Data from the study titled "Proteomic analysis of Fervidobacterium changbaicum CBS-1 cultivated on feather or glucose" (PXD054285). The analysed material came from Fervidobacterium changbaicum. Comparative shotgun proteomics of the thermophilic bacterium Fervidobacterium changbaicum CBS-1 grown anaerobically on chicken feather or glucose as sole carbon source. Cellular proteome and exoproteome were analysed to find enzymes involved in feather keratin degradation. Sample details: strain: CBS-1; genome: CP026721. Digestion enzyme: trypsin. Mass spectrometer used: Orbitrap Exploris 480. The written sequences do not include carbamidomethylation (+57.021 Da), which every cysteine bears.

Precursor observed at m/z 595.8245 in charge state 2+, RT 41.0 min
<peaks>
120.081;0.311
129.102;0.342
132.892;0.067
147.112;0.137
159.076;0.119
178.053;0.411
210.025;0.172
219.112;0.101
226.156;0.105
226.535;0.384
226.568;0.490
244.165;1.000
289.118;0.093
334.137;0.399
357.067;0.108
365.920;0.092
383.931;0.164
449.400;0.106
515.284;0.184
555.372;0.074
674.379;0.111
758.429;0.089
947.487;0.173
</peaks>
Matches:
1. DAFVKLTGDPK (99%)
Elemental formula: C54H87N13O17
Theoretical neutral mass: 1189.6343 Da
Intensity explained: 55%
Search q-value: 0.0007
Precursor neutral mass: 1189.634 Da
What each peak is:
147.112,y1
244.165,y2
758.429,y7
334.137,b3
674.379,b6
947.487,b9
129.102,y1-H2O
226.156,y2-H2O
159.076,a2
219.112,AF internal
120.081,imm F